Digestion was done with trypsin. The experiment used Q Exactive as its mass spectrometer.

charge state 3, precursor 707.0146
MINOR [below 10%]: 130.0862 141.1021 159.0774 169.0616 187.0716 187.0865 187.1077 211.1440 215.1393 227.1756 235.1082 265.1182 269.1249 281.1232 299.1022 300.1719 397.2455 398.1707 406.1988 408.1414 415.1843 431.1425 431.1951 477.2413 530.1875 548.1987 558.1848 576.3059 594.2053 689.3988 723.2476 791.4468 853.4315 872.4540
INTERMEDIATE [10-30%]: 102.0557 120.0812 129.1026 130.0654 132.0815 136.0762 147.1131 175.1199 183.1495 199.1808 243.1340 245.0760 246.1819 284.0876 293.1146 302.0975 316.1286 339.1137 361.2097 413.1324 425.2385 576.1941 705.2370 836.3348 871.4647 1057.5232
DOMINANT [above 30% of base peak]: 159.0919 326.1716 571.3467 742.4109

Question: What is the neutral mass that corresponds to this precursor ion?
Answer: Using (m/z − 1.00728) × 3, the mass is 2118.022 Da.

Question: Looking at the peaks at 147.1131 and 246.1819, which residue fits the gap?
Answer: The difference is 99.0688, which corresponds to valine (V), residue mass 99.0684.

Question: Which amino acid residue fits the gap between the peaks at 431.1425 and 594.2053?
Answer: The separation is 163.0628, consistent with tyrosine (Y) at residue mass 163.0633.

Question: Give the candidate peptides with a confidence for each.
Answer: {"EGDEYEILIWEGNPIDVK": 0.99}

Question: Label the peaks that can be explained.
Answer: a1 at 102.0557, y1-H2O at 129.1026, y1-NH3 at 130.0862, immonium Y at 136.0762, y1 at 147.1131, a2 at 159.0774, immonium W at 159.0919, b2-H2O at 169.0616, PI-CO internal at 183.1495, b2 at 187.0716, IL-CO internal at 199.1808, PI internal at 211.1440, EI-CO internal at 215.1393, IL internal at 227.1756, EI internal at 243.1340, DE internal at 245.0760, y2 at 246.1819, EY-CO internal at 265.1182, GNP internal at 269.1249, b3-H2O at 284.0876, EY internal at 293.1146, IW internal at 300.1719, b3 at 302.0975, WE internal at 316.1286, PID internal at 326.1716, y3 at 361.2097, EGNP internal at 398.1707, YEI internal at 406.1988, DEY internal at 408.1414, b4-H2O at 413.1324, PIDV internal at 425.2385, b4 at 431.1425, y5 at 571.3467, b5-H2O at 576.1941, b5 at 594.2053, b6-H2O at 705.2370, b6 at 723.2476, y7 at 742.4109, b7 at 836.3348

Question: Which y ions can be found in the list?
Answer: y1, y2, y3, y5 and y7.